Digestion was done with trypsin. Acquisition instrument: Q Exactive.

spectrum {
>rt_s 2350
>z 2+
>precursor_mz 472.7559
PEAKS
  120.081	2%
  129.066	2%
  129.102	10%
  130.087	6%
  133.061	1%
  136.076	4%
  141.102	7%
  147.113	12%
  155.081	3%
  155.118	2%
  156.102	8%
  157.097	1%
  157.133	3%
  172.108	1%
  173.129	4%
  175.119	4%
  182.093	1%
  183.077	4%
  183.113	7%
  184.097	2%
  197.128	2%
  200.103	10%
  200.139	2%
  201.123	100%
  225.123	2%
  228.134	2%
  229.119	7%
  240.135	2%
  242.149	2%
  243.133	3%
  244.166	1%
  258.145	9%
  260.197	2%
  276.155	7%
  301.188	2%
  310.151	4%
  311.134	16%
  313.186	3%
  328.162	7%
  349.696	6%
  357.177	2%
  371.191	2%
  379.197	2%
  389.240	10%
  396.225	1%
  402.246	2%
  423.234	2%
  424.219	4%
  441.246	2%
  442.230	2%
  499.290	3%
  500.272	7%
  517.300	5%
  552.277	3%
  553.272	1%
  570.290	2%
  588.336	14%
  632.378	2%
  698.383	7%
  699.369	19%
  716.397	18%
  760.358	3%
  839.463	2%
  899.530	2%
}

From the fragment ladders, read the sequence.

Neutral precursor mass: 943.497 Da, from m/z 472.7559 at charge 2+.

The y ions, taken from the C-terminus, build up from water plus a proton (19.018):
y1 147.113: +128.095 = K
y2 276.155: +129.042 = E
y3 389.240: +113.085 = L/I
y4 517.300: +128.060 = Q
y5 588.336: +71.036 = A
y6 716.397: +128.061 = Q
From the end of the y ladder to the whole peptide (MH+): 228.11 = maybe D + L/I, or E + V, or M + P; order not shown

b ladder (N-terminus first), start = proton (1.007):
b2 229.119: +228.112 = maybe D + L/I, or E + V, or M + P; order not shown
b3 357.177: +128.058 = Q

From these steps alone: {228.112}QAQLEK. L = Leu or Ile.

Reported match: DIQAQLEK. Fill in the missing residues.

DI accounts for the 228.112 gap (calc. 228.111).
Whole peptide: calculated 943.497 Da, measured 943.497.

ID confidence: 99%
Matched peaks: 129.102 = y1-H2O; 130.087 = y1-NH3; 147.113 = y1; 172.108 = int QA-CO; 200.103 = int QA; 201.123 = a2; 225.123 = int LE-H2O; 229.119 = b2; 242.149 = int IQ; 243.133 = int LE; 258.145 = y2-H2O; 276.155 = y2; 313.186 = int IQA; 328.162 = int QAQ; 349.696 = y6-H2O++; 357.177 = b3; 371.191 = int QLE; 389.240 = y3; 441.246 = int IQAQ; 442.230 = int AQLE; 499.290 = y4-H2O; 500.272 = y4-NH3; 517.300 = y4; 588.336 = y5; 698.383 = y6-H2O; 699.369 = y6-NH3; 716.397 = y6